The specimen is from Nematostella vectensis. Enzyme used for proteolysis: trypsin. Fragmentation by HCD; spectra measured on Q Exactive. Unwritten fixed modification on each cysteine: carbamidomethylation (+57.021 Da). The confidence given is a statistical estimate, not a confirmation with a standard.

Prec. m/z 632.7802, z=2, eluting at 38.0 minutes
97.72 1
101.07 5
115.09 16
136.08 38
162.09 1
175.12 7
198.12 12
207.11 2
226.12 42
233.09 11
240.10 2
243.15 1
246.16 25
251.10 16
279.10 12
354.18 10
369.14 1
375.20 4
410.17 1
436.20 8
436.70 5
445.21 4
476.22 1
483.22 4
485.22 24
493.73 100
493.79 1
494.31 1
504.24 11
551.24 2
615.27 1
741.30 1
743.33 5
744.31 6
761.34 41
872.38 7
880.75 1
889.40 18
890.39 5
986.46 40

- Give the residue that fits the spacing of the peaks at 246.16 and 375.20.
  The gap equals 129.04 and corresponds to glutamate (E), which has a residue mass of 129.04.

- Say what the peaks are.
    175.12 y1
  246.16 y2
  375.20 y3
  504.24 y4
  761.34 y6
  889.40 y7
  445.21 y7++
  986.46 y8
  493.73 y8++
  551.24 y9++
  279.10 b2
  743.33 y6-H2O
  744.31 y6-NH3
  872.38 y7-NH3
  436.20 y7-H2O++
  436.70 y7-NH3++
  485.22 y8-NH3++
  251.10 a2
  198.12 internal PQ-CO
  226.12 internal PQ
  354.18 internal PQQ
  483.22 internal PQQE
  101.07 imm Q
  136.08 imm Y

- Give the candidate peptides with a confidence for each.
  YDPQQEEEAR (0.99)

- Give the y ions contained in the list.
  y1, y2, y3, y4, y6, y7, y8 and y9.

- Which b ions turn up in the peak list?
  b2.